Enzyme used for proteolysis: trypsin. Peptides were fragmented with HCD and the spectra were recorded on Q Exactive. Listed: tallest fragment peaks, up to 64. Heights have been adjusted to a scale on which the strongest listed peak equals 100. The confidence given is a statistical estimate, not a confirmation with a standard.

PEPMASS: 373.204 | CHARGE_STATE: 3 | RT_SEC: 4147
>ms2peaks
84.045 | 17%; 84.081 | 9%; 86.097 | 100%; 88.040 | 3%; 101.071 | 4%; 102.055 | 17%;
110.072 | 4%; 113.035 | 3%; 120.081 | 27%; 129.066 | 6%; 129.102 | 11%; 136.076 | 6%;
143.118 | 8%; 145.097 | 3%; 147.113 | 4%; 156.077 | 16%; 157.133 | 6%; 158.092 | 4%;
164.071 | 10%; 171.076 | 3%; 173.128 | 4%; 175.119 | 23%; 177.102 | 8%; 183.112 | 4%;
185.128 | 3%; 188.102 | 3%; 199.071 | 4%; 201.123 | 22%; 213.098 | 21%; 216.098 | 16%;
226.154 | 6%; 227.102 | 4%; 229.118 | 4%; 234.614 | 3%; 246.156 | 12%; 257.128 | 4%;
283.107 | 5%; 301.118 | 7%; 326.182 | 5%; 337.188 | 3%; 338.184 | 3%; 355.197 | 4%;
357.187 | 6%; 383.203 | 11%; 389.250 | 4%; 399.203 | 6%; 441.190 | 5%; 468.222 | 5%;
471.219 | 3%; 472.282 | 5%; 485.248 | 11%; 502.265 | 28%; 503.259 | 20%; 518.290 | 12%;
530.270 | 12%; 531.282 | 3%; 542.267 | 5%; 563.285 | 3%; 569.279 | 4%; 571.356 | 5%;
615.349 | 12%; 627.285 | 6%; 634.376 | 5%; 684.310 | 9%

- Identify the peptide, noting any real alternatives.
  {"KPEFLEQAR": "almost certain"}

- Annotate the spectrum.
  immonium E-H2O	84.05
immonium K-NH3	84.08
immonium L/I	86.10
immonium Q	101.07
immonium E	102.06
immonium F	120.08
y1-NH3	158.09
y1	175.12
b2	226.15
internal-PE	227.10
y2	246.16
b3-H2O	337.19
b3	355.20
y3-NH3	357.19
y4-H2O	485.25
b4	502.27
y4	503.26
b5	615.35

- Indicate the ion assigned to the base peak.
  The peak at m/z 86.097 is the ion immonium L/I, which here means the immonium ion of leucine or isoleucine.

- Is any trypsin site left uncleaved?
  No missed sites.

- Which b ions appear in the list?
  b2, b3, b4 and b5.